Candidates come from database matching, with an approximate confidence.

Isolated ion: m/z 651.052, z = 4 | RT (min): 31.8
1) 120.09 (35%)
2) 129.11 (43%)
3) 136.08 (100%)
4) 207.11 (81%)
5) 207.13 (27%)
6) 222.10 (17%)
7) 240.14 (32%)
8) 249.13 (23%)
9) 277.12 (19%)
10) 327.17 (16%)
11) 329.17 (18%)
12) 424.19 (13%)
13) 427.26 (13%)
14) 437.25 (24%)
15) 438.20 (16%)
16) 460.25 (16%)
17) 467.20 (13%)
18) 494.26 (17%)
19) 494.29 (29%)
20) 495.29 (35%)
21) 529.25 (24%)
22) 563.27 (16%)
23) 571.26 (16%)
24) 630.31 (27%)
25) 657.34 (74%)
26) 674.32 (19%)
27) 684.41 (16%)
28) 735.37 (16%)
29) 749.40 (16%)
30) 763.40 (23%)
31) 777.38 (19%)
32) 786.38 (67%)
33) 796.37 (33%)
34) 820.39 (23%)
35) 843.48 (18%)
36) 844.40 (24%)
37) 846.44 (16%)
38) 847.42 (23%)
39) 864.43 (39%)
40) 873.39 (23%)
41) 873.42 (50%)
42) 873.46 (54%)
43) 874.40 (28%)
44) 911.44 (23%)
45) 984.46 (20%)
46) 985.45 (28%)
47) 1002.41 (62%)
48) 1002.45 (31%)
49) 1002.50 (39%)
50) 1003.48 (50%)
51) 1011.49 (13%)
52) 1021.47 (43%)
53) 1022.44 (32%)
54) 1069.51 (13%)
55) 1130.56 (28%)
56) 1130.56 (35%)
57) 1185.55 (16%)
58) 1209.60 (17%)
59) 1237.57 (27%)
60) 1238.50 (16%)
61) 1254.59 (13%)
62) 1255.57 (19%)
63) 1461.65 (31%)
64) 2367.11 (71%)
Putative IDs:
* AYGDRVTTFEDSEKESEYGYVR [99%]
Modifications: none; Formula: C113H165N29O42; Calculated monoisotopic mass: 2600.1667 Da; Bonds covered: 15 of 21; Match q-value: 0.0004; Neutral mass: 2600.179 Da; Order taken from the database: A1-Y2, G3-R5, V6-T7, Y20-R22
Matched peaks: 136.08 is imm Y, 207.11 is a2, 657.34 is y5, 2367.11 is y20, 786.38 is y6, 873.42 is y7, 864.43 is b8, 1002.45 is y8, 1461.65 is y12, 985.45 is y8-NH3, 1130.56 is y9, 1237.57 is b11-H2O, 630.31 is y10(2+), 437.25 is y3, 847.42 is b8-NH3, 763.40 is b7, 984.46 is y8-H2O, 277.12 is int FE, 1255.57 is b11, 329.17 is y5(2+), 494.26 is y4, 563.27 is b5, 846.44 is b8-H2O, 1238.50 is b11-NH3, 424.19 is b8-NH3(2+), 1011.49 is b9

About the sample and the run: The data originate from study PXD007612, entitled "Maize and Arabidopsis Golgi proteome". Organisms in this study: Arabidopsis thaliana and Zea mays. Enzyme used for proteolysis: trypsin. MS/MS acquired on TripleTOF 5600.